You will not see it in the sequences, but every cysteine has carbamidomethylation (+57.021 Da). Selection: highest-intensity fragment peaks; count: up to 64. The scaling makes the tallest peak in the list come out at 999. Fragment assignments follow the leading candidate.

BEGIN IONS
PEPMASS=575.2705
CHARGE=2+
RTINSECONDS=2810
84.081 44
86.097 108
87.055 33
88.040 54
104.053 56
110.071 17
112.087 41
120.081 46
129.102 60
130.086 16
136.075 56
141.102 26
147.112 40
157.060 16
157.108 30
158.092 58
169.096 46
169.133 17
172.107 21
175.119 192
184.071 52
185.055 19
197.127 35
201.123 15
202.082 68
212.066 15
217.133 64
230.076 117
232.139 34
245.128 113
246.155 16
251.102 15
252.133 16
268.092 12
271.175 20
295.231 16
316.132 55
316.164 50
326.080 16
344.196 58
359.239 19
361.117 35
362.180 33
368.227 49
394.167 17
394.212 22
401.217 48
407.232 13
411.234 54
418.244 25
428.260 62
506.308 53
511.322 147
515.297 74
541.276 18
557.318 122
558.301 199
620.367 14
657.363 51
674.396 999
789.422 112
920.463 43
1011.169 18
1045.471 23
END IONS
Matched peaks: 86.097 imm. L/I; 87.055 a(1); 88.040 imm. D; 104.053 imm. M; 112.087 imm. R-NH3; 120.081 imm. F; 141.102 int PA-CO; 157.108 y(1)-H2O; 158.092 y(1)-NH3; 169.096 int PA; 175.119 y(1); 202.082 a(2); 212.066 b(2)-H2O; 230.076 b(2); 246.155 y(2); 316.164 int PAF; 359.239 y(3); 361.117 b(3); 506.308 y(4); 674.396 y(6); 789.422 y(7); 920.463 y(8)
Proposed sequence: NDMDPAFIAR
Confidence in the match: 0.99
Molecular formula: C49H76N14O16S
Precursor mass error: -1.7 ppm
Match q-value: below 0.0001
Residues whose order the peaks leave open: N1-D2, P5-A6

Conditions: Origin (species): Schistosoma mansoni. Recorded for this sample: material: esophageal fragment of adult worm; time: adult, 45 days after mouse infection. Proteins were cut into peptides with trypsin. The instrument was Q Exactive HF.